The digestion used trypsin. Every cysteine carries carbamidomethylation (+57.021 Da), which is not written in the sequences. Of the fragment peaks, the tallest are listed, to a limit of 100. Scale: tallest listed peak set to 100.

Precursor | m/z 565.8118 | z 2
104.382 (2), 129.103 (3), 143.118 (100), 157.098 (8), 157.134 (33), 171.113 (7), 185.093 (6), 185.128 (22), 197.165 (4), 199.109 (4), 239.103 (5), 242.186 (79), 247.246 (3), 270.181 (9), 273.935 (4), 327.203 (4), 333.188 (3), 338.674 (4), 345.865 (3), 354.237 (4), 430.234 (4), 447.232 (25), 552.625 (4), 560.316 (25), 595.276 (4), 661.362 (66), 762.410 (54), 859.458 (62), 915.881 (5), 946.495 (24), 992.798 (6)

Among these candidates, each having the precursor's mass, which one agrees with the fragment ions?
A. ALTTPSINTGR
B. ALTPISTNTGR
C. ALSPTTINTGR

C (ALSPTTINTGR). The b and y ion matches total 5 for A, 4 for B and 9 for C.

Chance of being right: 99%
Peak labels: 157.098 int. SP-CO, 157.134 a2, 171.113 int. PT-CO, 185.093 int. SP, 185.128 b2, 199.109 int. PT, 333.188 y3, 430.234 y8^2, 447.232 y4, 560.316 y5, 661.362 y6, 762.410 y7, 859.458 y8, 946.495 y9